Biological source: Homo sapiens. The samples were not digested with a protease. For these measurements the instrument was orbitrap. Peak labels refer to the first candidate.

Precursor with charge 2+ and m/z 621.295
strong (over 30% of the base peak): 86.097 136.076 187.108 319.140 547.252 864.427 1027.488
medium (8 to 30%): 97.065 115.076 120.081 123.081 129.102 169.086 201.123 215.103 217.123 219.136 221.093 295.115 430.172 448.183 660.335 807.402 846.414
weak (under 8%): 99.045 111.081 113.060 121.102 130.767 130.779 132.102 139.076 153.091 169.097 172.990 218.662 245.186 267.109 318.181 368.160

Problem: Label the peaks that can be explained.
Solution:
y2: 319.14
y3: 448.18
y4: 547.25
y5: 660.34
y6: 807.40
y7: 864.43
y8: 1027.49
b2: 215.10
y3-18: 430.17
y7-18: 846.41
a2: 187.11
internal YG: 221.09
internal EH: 267.11
internal GFL: 318.18
internal YGF: 368.16
L/I immonium: 86.10
F immonium: 120.08
Y immonium: 136.08

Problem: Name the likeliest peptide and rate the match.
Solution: DVYGFLVEHY
Conf.: confident, 99%
Competing matches: none found

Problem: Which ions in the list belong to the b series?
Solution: b2.

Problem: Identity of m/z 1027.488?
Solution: m/z 1027.488 is y8: the last 8 residues (YGFLVEHY), charge 1+.

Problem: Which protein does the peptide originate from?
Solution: Intraflagellar transport protein 140 homolog (IFT140, Q96RY7), residues 1377 to 1386.

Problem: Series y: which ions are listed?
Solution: y2, y3, y4, y5, y6, y7 and y8.